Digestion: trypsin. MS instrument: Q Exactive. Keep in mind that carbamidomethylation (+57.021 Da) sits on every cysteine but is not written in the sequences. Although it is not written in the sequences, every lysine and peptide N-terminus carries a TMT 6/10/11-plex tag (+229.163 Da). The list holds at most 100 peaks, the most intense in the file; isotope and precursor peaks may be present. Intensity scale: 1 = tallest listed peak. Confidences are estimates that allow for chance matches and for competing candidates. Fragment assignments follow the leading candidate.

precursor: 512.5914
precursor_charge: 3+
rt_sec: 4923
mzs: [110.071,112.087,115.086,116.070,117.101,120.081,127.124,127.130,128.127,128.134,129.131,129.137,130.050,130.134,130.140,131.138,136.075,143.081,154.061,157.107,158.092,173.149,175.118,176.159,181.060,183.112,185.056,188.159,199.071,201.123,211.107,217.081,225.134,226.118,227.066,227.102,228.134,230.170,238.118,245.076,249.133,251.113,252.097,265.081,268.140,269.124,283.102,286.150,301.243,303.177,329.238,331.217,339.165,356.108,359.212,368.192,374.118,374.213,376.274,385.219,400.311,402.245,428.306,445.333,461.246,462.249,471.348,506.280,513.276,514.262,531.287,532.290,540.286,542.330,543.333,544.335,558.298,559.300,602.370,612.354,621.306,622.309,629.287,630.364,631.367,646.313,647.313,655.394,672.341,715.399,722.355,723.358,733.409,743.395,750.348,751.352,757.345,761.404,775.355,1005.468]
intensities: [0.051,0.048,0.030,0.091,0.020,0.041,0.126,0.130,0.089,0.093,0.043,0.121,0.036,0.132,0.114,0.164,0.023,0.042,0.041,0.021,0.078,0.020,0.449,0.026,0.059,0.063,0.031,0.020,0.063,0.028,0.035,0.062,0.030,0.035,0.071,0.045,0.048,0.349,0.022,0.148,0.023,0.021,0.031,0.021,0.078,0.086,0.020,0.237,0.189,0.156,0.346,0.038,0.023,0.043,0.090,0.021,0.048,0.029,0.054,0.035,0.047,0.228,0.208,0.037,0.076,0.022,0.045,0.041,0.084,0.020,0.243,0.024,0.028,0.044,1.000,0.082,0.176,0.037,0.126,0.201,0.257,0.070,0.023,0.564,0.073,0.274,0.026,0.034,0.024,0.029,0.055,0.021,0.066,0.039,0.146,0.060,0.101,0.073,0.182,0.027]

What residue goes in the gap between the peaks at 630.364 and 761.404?
Peak-to-peak difference 131.040; matches methionine (M), residue mass 131.040.

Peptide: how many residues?
Residue count: 11.

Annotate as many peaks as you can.
y1 at 175.12, y2 at 303.18, y3 at 402.25, y4 at 531.29, y5 at 646.31, y6 at 775.36, b1 at 329.24, b2 at 428.31, b3 at 543.33, b4 at 630.36, b5 at 761.40, b7 at 1005.47, y1-H2O at 157.11, y1-NH3 at 158.09, y2-NH3 at 286.15, y3-NH3 at 385.22, y4-H2O at 513.28, y4-NH3 at 514.26, y5-NH3 at 629.29, y6-H2O at 757.35, b4-H2O at 612.35, b5-H2O at 743.40, a1 at 301.24, a2 at 400.31, a4 at 602.37, a5 at 733.41, internal ED-CO at 217.08, internal ED-H2O at 227.07, internal VQ at 228.13, internal ED at 245.08, internal EDE-H2O at 356.11, internal EDE at 374.12, R-NH3 immonium at 112.09, cleaved tag at 230.17, tag reporter at 127.12, tag reporter at 127.13, tag reporter at 128.13, tag reporter at 128.13, tag reporter at 129.13, tag reporter at 129.14, tag reporter at 130.13, tag reporter at 130.14, tag reporter at 131.14, y4 isotope at 532.29, b3 isotope at 544.34, b4 isotope at 631.37, y5 isotope at 647.31

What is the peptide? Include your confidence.
#1 VVDSMEDEVQR, probability 99%